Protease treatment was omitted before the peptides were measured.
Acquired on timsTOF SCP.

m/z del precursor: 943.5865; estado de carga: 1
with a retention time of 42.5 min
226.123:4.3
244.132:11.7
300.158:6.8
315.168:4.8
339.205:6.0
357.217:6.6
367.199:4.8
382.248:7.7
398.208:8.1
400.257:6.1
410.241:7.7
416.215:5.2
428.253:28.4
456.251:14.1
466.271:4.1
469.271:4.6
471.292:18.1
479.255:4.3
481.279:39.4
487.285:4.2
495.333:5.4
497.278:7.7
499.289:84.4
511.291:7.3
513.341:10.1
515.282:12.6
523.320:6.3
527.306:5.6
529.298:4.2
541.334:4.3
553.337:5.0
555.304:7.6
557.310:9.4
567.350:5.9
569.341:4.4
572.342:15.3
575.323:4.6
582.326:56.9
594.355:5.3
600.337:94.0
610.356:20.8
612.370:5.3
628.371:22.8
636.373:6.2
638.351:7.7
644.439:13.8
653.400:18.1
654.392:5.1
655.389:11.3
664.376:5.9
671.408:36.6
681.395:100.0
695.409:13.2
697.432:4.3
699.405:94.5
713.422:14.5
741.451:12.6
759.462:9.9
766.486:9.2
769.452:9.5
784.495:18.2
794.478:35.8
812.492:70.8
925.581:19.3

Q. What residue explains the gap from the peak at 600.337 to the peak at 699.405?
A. The gap comes to 99.068. The residue that fits is valine (V), residue mass 99.068.

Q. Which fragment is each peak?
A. y6 (644.44), y7 (759.46), b3 (300.16), b4 (428.25), b5 (499.29), b6 (600.34), b7 (699.41), b8 (812.49), y7-H2O (741.45), b4-H2O (410.24), b5-H2O (481.28), b6-H2O (582.33), b7-H2O (681.40), b8-H2O (794.48), a4 (400.26), a5 (471.29), a6 (572.34), a7 (671.41), a8 (784.50), precursor-H2O (925.58), int(DK) (244.13), int(DKA) (315.17), int(LDK) (357.22), int(DKAT) (416.22)

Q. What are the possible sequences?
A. ALDKATVLL [99%]

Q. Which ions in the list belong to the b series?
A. b3, b4, b5, b6, b7 and b8.

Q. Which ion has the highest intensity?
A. m/z 681.395 is b7-H2O: the first 7 residues (ALDKATV), charge 1+ after loss of water.